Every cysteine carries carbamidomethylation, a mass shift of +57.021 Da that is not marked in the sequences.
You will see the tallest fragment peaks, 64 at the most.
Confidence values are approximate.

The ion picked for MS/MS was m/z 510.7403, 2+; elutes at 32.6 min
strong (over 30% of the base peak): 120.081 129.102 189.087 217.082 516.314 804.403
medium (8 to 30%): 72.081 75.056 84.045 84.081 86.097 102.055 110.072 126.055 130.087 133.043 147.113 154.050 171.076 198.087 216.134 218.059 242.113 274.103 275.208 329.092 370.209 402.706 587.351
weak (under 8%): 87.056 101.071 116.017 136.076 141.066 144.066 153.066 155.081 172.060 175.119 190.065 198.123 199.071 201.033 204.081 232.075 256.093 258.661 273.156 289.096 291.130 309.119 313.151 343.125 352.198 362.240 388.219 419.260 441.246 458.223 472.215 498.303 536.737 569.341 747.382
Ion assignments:
  147.113 y1 +K
  275.208 y2 +K
  362.240 y3 +S
  419.260 y4 +G
  516.314 y5 +P
  258.661 y5²⁺
  587.351 y6 +A
  747.382 y7 +C
  804.403 y8 +G
  402.706 y8²⁺
  217.082 b2 +SE
  274.103 b3 +G
  129.102 y1-H2O
  130.087 y1-NH3
  498.303 y5-H2O
  569.341 y6-H2O
  458.223 y9-H2O²⁺
  199.071 b2-H2O
  256.093 b3-H2O
  189.087 a2
  155.081 internal PG
  190.065 internal GC-CO
  198.123 internal SK-H2O
  204.081 internal CA-CO
  216.134 internal SK
  218.059 internal GC
  232.075 internal CA
  242.113 internal PGS
  273.156 internal GSK
  289.096 internal GCA
  313.151 internal APGS
  370.209 internal PGSK
  84.045 E-H2O immonium
  84.081 K-NH3 immonium
  102.055 E immonium
  133.043 C(cam) immonium
Best match: SEGCAPGSKK
Conf.: 99%
Competing matches: -
Mods: only the fixed ones; Elemental formula: C40H69N13O16S; Monoisotopic mass: 1019.4706 Da; Precursor error: -4.5 ppm; Bonds covered: 8 of 9; Taxon: Homo sapiens; Order not shown by the fragments: S1-E2

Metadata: Source species: Homo sapiens. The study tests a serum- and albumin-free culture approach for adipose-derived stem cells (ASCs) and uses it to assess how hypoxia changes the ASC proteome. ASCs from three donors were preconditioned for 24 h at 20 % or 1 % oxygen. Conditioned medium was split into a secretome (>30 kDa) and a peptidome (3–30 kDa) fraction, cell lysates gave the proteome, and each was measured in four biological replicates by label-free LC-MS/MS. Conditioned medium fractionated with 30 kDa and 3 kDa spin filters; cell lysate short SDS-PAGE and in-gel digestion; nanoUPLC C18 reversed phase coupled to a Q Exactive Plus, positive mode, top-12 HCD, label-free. Sample details: strain: primary adipose-derived stem cells; medium: StemPro E8 serum- and albumin-free medium; time: 24 h preconditioning; method: nanoUPLC C18 reversed phase, Q Exactive Plus, positive mode, label-free. Fragmentation technique: HCD.